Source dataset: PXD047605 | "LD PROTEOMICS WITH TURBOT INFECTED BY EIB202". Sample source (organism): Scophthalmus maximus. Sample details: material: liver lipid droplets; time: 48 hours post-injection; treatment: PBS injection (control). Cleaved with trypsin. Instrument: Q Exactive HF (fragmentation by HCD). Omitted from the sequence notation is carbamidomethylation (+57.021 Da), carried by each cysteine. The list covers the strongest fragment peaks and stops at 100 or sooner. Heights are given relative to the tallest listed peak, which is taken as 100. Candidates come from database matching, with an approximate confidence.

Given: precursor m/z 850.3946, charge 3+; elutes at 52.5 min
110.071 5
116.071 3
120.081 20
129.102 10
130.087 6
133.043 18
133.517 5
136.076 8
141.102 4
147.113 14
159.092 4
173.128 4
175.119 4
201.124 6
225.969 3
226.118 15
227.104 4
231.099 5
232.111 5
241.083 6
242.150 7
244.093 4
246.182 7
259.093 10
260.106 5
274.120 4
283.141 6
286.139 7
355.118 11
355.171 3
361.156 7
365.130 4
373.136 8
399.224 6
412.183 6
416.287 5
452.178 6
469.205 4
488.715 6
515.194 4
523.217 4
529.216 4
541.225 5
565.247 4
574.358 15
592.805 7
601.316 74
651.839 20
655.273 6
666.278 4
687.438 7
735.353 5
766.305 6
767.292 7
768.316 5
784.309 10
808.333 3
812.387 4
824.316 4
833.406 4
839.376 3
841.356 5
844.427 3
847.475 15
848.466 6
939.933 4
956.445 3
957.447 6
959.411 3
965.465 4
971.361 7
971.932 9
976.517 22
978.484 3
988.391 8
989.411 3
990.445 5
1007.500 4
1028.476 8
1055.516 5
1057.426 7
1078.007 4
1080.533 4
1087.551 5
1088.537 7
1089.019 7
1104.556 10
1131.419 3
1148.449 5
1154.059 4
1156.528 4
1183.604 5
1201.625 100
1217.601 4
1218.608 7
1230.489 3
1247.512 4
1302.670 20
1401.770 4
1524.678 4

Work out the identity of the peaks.
- 120.081: Imm-F
- 129.102: y1-H2O
- 130.087: y1-NH3
- 133.043: Imm-C(cam)
- 147.113: y1
- 173.128: internal VT-CO
- 201.124: internal VT
- 226.118: internal PQ
- 231.099: a2
- 232.111: internal CV-CO
- 241.083: b2-H2O
- 244.093: internal EN
- 246.182: y2
- 259.093: b2
- 260.106: internal CV
- 274.120: internal CL
- 283.141: internal NPA
- 361.156: internal CVT
- 365.130: internal GFC
- 373.136: b3
- 412.183: internal ENPA
- 416.287: y4
- 452.178: b4-H2O
- 469.205: internal PANEG
- 515.194: internal PQEC
- 523.217: b5-H2O
- 541.225: b5
- 574.358: y6
- 592.805: y11-NH3++
- 601.316: y11++
- 651.839: y12++
- 655.273: b6
- 687.438: y7
- 766.305: b7-H2O
- 767.292: b7-NH3
- 784.309: b7
- 824.316: b8-NH3
- 847.475: y8
- 971.361: b9-NH3
- 976.517: y9
- 988.391: b9
- 1087.551: y10-NH3
- 1089.019: y20++
- 1104.556: y10
- 1131.419: b10-NH3
- 1148.449: b10
- 1183.604: y11-H2O
- 1201.625: y11
- 1230.489: b11-NH3
- 1247.512: b11
- 1302.670: y12

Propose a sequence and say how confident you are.
EENPANEGFCVTPQECLGTGLVK (very strong, 99%)

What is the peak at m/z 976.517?
The ion y9 accounts for m/z 976.517: the last 9 residues (ECLGTGLVK), charge 1+.

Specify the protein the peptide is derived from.
Putative lysosome membrane protein 2 (SMAX5B_013777, A0A2U9CGW8), residues 359 to 381 (shared; other genes: 2).

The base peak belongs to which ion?
m/z 1201.625 is identified as y11, representing the last 11 residues (PQECLGTGLVK), charge 1+.